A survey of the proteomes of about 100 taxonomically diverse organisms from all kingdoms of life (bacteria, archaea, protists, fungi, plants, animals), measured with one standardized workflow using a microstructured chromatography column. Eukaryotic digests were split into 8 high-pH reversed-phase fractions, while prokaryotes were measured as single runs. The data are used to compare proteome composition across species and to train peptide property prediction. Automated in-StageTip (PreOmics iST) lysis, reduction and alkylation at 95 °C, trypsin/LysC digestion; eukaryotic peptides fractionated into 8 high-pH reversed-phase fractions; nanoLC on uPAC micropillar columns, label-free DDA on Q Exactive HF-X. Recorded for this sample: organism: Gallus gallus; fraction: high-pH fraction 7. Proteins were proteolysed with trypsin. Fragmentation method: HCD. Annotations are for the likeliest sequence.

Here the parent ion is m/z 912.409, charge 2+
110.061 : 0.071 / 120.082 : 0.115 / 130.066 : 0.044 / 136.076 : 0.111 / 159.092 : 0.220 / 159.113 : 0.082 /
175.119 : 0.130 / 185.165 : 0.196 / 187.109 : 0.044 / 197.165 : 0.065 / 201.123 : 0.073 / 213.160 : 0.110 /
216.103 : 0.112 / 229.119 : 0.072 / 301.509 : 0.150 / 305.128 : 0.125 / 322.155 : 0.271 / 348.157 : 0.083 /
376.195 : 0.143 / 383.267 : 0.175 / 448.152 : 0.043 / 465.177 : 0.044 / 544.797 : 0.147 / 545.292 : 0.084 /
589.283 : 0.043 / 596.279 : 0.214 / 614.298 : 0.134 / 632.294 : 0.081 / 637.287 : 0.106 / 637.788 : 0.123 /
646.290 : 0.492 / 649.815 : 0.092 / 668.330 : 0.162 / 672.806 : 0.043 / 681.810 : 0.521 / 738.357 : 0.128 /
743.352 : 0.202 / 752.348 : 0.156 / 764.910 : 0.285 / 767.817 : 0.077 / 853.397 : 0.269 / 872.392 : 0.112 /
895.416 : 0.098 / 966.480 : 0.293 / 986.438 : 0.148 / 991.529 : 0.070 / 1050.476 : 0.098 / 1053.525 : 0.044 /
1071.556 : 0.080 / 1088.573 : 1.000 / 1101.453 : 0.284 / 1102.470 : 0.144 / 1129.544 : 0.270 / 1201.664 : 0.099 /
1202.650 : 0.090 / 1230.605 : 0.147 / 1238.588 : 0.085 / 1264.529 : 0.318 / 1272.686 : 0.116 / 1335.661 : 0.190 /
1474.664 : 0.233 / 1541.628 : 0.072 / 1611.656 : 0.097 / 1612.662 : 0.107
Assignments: 175.119 is y1+; 589.283 is y4+; 752.348 is y5+; 853.397 is y6+; 966.480 is y7+; 1129.544 is y8+; 1474.664 is y11+; 465.177 is b3+; 322.155 is a2+; 136.076 is immonium Y; 159.092 is immonium W
Likeliest peptide: WYDETYLTYNNWR 0.99
Formula: C86H110N20O25
Theoretical neutral mass: 1822.7951 Da
Bond coverage: 8 of 12
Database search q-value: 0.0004